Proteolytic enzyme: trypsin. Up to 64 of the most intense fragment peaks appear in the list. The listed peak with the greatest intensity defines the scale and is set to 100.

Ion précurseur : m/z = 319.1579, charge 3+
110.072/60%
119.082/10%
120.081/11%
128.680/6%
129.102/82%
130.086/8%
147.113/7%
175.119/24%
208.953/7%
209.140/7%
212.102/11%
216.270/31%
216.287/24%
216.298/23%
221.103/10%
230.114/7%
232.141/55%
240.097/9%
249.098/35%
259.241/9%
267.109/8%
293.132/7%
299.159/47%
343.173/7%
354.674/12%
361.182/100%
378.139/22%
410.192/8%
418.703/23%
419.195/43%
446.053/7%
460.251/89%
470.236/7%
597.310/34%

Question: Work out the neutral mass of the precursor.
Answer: (m/z − 1.00728) × 3 = 954.452 Da.

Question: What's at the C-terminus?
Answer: It is arginine (R).

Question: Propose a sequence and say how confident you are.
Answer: TQEHVEGR - 99%

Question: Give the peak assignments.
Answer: 175.119 is y1, 232.141 is y2, 361.182 is y3, 460.251 is y4, 597.310 is y5, 299.159 is y5++, 230.114 is b2, 343.173 is y3-H2O, 354.674 is y6-H2O++, 418.703 is y7-H2O++, 419.195 is y7-NH3++, 212.102 is b2-H2O, 240.097 is b4-NH3++, 249.098 is internal-EH-H2O, 267.109 is internal-EH, 110.072 is H immonium

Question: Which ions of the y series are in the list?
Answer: y1, y2, y3, y4 and y5.